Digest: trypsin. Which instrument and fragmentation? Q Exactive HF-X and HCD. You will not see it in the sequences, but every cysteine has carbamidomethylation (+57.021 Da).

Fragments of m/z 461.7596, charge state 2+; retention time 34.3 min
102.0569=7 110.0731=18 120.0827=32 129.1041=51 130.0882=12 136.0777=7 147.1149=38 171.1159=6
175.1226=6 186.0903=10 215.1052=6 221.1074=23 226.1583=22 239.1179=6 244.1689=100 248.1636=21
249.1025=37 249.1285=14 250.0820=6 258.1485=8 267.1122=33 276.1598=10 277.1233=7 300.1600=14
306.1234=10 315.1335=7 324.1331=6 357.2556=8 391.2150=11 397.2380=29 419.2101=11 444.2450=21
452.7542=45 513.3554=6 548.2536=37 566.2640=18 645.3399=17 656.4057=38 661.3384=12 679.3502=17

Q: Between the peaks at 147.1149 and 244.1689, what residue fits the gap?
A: Observed difference: 97.0540. Matching residue: proline (P). Residue mass: 97.0528.

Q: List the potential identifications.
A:
1. EHGIEIPK (99%)

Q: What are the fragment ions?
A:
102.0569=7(a1) 110.0731=18(immonium H) 120.0827=32(?) 129.1041=51(y1-H2O) 130.0882=12(y1-NH3) 136.0777=7(?) 147.1149=38(y1) 171.1159=6(int GI)
175.1226=6(?) 186.0903=10(?) 215.1052=6(?) 221.1074=23(?) 226.1583=22(y2-H2O) 239.1179=6(a2) 244.1689=100(y2) 248.1636=21(?)
249.1025=37(b2-H2O) 249.1285=14(?) 250.0820=6(?) 258.1485=8(?) 267.1122=33(b2) 276.1598=10(?) 277.1233=7(?) 300.1600=14(int GIE)
306.1234=10(b3-H2O) 315.1335=7(?) 324.1331=6(b3) 357.2556=8(y3) 391.2150=11(?) 397.2380=29(y7^2+) 419.2101=11(b4-H2O) 444.2450=21(?)
452.7542=45(p-H2O^2+) 513.3554=6(?) 548.2536=37(b5-H2O) 566.2640=18(b5) 645.3399=17(?) 656.4057=38(y6) 661.3384=12(b6-H2O) 679.3502=17(b6)

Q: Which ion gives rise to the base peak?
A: At m/z 244.1689 the ion is y2, which denotes the last 2 residues (PK), charge 1+.

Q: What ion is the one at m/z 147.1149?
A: m/z: 147.1149 | Ion: y1 | Description: the last residue (K), charge 1+

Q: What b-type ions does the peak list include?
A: b2, b3, b5 and b6.